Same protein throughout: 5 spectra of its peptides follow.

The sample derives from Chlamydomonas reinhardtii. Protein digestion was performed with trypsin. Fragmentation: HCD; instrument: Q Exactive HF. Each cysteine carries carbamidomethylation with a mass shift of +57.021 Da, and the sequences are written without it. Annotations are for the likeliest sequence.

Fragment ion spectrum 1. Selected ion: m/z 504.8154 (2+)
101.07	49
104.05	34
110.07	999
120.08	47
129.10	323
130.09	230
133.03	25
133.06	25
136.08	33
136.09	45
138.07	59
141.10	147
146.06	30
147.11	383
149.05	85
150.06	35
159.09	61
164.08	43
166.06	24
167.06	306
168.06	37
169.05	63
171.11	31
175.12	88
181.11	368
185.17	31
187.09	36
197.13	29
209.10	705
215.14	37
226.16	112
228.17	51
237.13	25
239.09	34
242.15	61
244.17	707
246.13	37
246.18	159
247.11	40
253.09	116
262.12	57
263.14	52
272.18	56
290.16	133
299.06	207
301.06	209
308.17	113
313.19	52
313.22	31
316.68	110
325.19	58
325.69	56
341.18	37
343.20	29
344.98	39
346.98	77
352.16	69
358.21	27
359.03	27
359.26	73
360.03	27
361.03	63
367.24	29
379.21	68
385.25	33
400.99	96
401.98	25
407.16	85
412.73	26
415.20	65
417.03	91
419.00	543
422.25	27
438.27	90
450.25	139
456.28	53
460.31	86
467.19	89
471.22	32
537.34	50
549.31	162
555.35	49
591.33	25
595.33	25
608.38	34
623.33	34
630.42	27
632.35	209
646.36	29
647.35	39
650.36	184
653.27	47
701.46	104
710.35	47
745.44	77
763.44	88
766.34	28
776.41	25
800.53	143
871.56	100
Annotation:
- y1, 147.11
- y2, 246.18
- y3, 359.26
- y4, 460.31
- y6, 630.42
- y7, 701.46
- y8, 800.53
- y9, 871.56
- b2, 209.10
- b3, 308.17
- b4, 379.21
- b5, 450.25
- b6, 549.31
- b7, 650.36
- b7 2+, 325.69
- b8, 763.44
- y1-H2O, 129.10
- y1-NH3, 130.09
- y2-H2O, 228.17
- b3-H2O, 290.16
- b7-H2O, 632.35
- b7-H2O 2+, 316.68
- b8-H2O, 745.44
- a2, 181.11
- a5, 422.25
- internal AV, 171.11
- internal TL-H2O, 197.13
- internal TL, 215.14
- internal AVA, 242.15
- internal AVAA, 313.19
- internal AAVT, 343.20
- internal AVTL, 385.25
- immonium H, 110.07
Call: HAVAAVTLVK - 99%

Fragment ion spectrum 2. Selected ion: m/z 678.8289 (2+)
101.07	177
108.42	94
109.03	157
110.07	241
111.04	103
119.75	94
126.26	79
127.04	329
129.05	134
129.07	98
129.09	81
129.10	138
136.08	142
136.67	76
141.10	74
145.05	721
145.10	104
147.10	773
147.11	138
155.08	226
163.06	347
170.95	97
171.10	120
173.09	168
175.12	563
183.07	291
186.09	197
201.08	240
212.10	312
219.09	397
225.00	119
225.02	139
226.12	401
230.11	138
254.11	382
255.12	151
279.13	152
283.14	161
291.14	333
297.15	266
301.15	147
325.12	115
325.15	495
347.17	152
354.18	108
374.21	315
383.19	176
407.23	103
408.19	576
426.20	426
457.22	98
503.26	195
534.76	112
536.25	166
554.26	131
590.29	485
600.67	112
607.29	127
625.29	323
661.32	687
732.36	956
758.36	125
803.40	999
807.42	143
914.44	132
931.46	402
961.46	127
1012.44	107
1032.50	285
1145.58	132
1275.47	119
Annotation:
- y1, 175.12
- y4, 374.21
- y5, 503.26
- y6, 590.29
- y7, 661.32
- y8, 732.36
- y9, 803.40
- y10, 931.46
- y11, 1032.50
- b3, 254.11
- b4, 325.15
- b5, 426.20
- b6, 554.26
- b7, 625.29
- y10-NH3, 914.44
- y10-H2O 2+, 457.22
- b5-H2O, 408.19
- b6-H2O, 536.25
- b7-H2O, 607.29
- a2, 155.08
- a3, 226.12
- a4, 297.15
- internal GA, 129.07
- internal AT-CO, 145.10
- internal AT, 173.09
- internal TQ-H2O, 212.10
- internal TQ, 230.11
- internal ATQ-H2O, 283.14
- internal ATQ, 301.15
- immonium Q, 101.07
Call: [Gln->pyro-Glu]-QAAATQAAASEGAAR - 99%

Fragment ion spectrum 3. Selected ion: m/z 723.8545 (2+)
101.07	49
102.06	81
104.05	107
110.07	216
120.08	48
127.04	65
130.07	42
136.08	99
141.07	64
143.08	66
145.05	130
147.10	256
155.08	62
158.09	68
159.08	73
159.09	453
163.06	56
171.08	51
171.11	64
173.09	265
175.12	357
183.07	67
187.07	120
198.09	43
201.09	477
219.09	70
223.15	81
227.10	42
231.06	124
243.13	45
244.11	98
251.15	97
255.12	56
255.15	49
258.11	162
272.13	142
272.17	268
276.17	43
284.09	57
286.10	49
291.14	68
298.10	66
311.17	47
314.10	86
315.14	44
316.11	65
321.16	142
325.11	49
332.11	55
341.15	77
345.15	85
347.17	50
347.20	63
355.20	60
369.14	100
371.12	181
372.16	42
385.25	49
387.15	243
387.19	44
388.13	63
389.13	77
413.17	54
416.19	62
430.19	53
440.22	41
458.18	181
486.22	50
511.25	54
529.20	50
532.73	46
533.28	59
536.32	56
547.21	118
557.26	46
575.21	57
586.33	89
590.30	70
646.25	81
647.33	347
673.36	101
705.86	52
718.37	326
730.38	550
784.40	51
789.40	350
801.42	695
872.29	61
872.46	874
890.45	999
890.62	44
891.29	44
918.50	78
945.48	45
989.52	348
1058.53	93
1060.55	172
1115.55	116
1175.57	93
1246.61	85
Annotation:
- y1, 175.12
- y2, 276.17
- y3, 347.20
- y4, 533.28
- y5, 590.30
- y6, 647.33
- y7, 718.37
- y8, 789.40
- y9, 890.45
- y10, 989.52
- y11, 1060.55
- y12, 1175.57
- y13, 1246.61
- b2, 201.09
- b3, 272.13
- b4, 387.15
- b5, 458.18
- b6, 557.26
- y1-NH3, 158.09
- b4-H2O, 369.14
- a2, 173.09
- a5, 430.19
- internal AA, 143.08
- internal AD-CO, 159.08
- internal AV, 171.11
- internal AD, 187.07
- internal GW, 244.11
- internal ADA, 258.11
- internal EAD-H2O, 298.10
- internal GWA, 315.14
- internal EAD, 316.11
- internal GWAT, 416.19
- immonium E, 102.06
- immonium W, 159.09
Call: AEADAVTAAGGWATR - 99%
Likely interfering peptide: DDTGWAAGSSNLPR [z=2] - b2 231.06, y2 272.17, b3 332.11, b4 389.13, b5 575.21, y5 586.33, b6 646.25, y7 730.38, y8 801.42, y9 872.46

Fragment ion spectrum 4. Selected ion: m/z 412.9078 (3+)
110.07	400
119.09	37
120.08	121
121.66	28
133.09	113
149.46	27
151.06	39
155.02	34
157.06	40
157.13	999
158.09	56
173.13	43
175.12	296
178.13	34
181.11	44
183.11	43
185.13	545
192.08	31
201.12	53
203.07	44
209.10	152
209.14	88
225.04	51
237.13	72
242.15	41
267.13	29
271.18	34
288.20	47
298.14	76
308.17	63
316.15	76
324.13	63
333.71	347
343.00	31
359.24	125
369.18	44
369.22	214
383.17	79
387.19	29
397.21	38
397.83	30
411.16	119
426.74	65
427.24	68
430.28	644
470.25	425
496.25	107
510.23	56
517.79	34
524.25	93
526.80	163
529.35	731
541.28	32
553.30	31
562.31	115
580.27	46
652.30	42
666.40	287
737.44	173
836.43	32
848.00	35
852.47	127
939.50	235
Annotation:
- y1, 175.12
- y2, 288.20
- y3, 359.24
- y4, 430.28
- y5, 529.35
- y6, 666.40
- y6 2+, 333.71
- y7, 737.44
- y7 2+, 369.22
- y8, 852.47
- y8 2+, 426.74
- y9, 939.50
- y9 2+, 470.25
- y10 2+, 526.80
- y11 2+, 562.31
- b2, 185.13
- y1-NH3, 158.09
- y2-NH3, 271.18
- y10-H2O 2+, 517.79
- b6-H2O, 553.30
- a2, 157.13
- internal LS-CO, 173.13
- internal AH-CO, 181.11
- internal LS-H2O, 183.11
- internal LS, 201.12
- internal SD, 203.07
- internal AH, 209.10
- internal HV-CO, 209.14
- internal HV, 237.13
- internal VAA, 242.15
- internal LSD-H2O, 298.14
- internal AHV, 308.17
- internal LSD, 316.15
- internal DAH, 324.13
- internal ALSD, 387.19
- internal SDAH, 411.16
- immonium H, 110.07
- y8 2+ isotope, 427.24
Call: LALSDAHVAALR - 99%

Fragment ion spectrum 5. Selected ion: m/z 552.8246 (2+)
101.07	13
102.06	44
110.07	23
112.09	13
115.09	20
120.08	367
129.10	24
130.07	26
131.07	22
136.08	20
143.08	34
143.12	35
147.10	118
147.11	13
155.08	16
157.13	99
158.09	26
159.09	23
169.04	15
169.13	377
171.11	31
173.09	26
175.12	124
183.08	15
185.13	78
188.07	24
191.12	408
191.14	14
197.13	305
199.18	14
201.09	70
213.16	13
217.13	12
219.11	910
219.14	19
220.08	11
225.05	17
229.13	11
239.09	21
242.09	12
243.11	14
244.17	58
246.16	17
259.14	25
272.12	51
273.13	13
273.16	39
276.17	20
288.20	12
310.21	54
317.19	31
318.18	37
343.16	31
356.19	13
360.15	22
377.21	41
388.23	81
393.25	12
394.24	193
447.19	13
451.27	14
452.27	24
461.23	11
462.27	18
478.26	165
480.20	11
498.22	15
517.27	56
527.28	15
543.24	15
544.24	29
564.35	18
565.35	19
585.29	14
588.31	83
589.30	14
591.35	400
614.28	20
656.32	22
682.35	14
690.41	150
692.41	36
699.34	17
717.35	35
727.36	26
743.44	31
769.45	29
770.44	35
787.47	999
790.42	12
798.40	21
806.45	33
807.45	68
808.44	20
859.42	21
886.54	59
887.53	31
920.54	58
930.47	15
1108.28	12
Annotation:
- y1, 175.12
- y2, 276.17
- y3, 377.21
- y4, 478.26
- y5, 591.35
- y6, 690.41
- y7, 787.47
- y7 2+, 394.24
- y8, 886.54
- b2, 219.11
- b3, 318.18
- y1-NH3, 158.09
- y2-NH3, 259.14
- y4-NH3, 461.23
- y7-H2O, 769.45
- y7-NH3, 770.44
- a2, 191.12
- internal AV-CO, 143.12
- internal VP-CO, 169.13
- internal AV, 171.11
- internal VP, 197.13
- internal VI, 213.16
- internal PVI, 310.21
- immonium R-NH3, 112.09
- immonium F, 120.08
Call: FAVPVITTTR - 99%

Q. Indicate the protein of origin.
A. adenylate kinase (CHLRE_12g519950v5, A0A2K3D425).